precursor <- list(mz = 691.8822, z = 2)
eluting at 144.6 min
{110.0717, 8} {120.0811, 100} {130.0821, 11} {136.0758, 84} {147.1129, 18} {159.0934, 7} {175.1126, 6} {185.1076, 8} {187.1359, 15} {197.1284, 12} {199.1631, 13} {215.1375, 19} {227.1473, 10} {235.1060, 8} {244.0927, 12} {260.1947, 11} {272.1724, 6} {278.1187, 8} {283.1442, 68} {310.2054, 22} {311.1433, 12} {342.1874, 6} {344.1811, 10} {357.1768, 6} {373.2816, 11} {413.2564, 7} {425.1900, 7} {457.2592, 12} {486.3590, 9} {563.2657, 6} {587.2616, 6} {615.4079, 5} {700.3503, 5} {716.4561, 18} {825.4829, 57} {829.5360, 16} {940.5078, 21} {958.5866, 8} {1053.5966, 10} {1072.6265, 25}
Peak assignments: 120.0811 [imm(F)], 136.0758 [imm(Y)], 147.1129 [y1], 197.1284 [internal-LT-H2O], 215.1375 [internal-LT], 244.0927 [internal-NE], 260.1947 [y2], 283.1442 [a2], 311.1433 [b2], 344.1811 [internal-ELT], 357.1768 [internal-NEL], 373.2816 [y3], 425.1900 [b3], 486.3590 [y4], 615.4079 [y5], 716.4561 [y6], 829.5360 [y7], 958.5866 [y8], 1072.6265 [y9]
What it could be: {"FYNELTEILLK": "firm"}
Modified residues: none | Elemental formula: C66H103N13O19 | Error: +0.4 ppm | Matched intensity: 64% | Cleavages seen: 9 of 10 | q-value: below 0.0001 | Organism: Gallus gallus | Observed mass: 1381.750 Da | Residues whose order the peaks leave open: F1-Y2

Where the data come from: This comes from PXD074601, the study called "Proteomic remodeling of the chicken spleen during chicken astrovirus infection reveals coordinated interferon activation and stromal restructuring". Biological source: Gallus gallus. The proteins underwent trypsin digestion. Instrument = Q Exactive.